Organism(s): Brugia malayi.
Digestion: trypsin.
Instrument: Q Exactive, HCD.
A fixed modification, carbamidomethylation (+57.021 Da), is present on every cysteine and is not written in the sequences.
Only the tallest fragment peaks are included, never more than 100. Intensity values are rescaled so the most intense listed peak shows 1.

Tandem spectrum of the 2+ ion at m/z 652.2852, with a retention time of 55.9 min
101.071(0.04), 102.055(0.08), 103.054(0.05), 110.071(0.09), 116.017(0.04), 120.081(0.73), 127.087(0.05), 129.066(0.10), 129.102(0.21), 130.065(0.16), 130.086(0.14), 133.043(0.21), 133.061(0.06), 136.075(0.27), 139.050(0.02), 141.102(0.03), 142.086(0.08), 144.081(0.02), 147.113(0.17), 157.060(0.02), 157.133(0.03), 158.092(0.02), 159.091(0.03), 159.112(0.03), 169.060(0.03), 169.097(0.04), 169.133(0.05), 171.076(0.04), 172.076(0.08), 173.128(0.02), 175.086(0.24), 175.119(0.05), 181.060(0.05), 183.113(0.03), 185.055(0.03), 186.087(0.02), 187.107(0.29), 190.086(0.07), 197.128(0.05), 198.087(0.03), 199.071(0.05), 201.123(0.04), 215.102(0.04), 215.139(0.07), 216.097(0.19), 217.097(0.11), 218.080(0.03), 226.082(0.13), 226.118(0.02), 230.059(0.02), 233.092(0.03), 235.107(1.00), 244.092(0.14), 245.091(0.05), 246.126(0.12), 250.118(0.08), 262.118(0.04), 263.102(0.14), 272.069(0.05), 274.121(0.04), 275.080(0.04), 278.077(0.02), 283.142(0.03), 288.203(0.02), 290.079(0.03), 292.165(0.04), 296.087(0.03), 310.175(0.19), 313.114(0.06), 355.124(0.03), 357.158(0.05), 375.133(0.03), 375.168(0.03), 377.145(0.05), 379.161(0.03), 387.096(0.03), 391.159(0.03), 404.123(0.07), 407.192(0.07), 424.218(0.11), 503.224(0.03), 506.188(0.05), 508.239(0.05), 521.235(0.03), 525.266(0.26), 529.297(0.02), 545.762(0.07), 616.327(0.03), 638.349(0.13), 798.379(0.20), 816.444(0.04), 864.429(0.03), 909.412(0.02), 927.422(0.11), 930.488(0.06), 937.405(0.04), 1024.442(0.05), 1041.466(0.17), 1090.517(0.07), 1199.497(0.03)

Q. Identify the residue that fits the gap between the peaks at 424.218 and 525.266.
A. Delta = 101.048; match: threonine (T) (residue mass 101.048).

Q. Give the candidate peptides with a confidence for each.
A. DFNECITNYK - 99%

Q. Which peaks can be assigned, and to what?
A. {"102.055": "immonium E", "120.081": "immonium F", "129.102": "y1-H2O", "130.086": "y1-NH3", "133.043": "immonium C(cam)", "136.075": "immonium Y", "147.113": "y1", "197.128": "int(IT-H2O)", "198.087": "int(TN-H2O)", "215.139": "int(IT)", "216.097": "int(TN)", "226.082": "int(NE-H2O)", "235.107": "a2", "244.092": "int(NE)", "245.091": "b2-H2O", "246.126": "int(CI-CO)", "262.118": "int(FN)", "263.102": "b2", "272.069": "int(EC-H2O)", "274.121": "int(CI)", "290.079": "int(EC)", "292.165": "y2-H2O", "310.175": "y2", "357.158": "int(CIT-H2O)", "375.168": "int(CIT)", "377.145": "b3", "379.161": "int(TNY)", "391.159": "int(FNE)", "404.123": "int(NEC)", "407.192": "y3-NH3", "424.218": "y3", "506.188": "b4", "508.239": "y4-NH3", "521.235": "y8^2", "525.266": "y4", "638.349": "y5", "798.379": "y6", "909.412": "y7-H2O", "927.422": "y7", "1024.442": "y8-NH3", "1041.466": "y8"}